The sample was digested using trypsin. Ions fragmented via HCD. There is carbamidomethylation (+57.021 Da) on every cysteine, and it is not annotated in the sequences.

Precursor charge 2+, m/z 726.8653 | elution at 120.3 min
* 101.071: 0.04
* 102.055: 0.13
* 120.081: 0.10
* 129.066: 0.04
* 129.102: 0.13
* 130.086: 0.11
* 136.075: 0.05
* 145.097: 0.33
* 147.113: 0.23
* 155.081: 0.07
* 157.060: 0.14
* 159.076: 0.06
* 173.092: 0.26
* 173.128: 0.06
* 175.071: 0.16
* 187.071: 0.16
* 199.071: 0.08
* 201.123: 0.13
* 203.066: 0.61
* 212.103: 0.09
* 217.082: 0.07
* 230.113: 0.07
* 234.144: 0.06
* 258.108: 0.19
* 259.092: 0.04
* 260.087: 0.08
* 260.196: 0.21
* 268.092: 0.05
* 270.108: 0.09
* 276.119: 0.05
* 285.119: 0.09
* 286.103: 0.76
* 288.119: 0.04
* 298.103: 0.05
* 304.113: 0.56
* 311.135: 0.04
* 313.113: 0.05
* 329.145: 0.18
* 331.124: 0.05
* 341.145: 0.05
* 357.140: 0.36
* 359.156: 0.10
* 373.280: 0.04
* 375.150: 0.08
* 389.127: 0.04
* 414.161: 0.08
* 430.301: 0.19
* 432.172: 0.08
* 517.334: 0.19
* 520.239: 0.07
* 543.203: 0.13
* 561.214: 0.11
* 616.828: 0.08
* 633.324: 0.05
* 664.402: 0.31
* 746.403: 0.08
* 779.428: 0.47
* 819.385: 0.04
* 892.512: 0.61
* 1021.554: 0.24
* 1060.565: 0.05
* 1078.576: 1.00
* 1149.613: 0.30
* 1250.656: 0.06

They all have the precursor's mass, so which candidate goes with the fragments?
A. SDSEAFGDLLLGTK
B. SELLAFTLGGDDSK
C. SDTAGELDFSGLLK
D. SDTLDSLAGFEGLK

SDTAGELDFSGLLK (C).

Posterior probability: 99%
Peak assignments: y1 (147.11) | y2 (260.20) | y3 (373.28) | y4 (430.30) | y5 (517.33) | y6 (664.40) | y7 (779.43) | y8 (892.51) | y9 (1021.55) | y10 (1078.58) | y11 (1149.61) | y12 (1250.66) | b2 (203.07) | b3 (304.11) | b4 (375.15) | b5 (432.17) | b6 (561.21) | y1-H2O (129.10) | y1-NH3 (130.09) | y10-H2O (1060.57) | y12-H2O++ (616.83) | b3-H2O (286.10) | b4-H2O (357.14) | b5-H2O (414.16) | b6-H2O (543.20) | a2 (175.07) | a3 (276.12) | int. AG-CO (101.07) | int. AG (129.07) | int. TA-CO (145.10) | int. TA-H2O (155.08) | int. GE-CO (159.08) | int. TA (173.09) | int. GE (187.07) | int. DT-H2O (199.07) | int. TAG-H2O (212.10) | int. DT (217.08) | int. TAG (230.11) | int. AGE (258.11) | int. DTA-H2O (270.11) | int. DTA (288.12) | int. TAGE (359.16) | imm(E) (102.06) | imm(F) (120.08)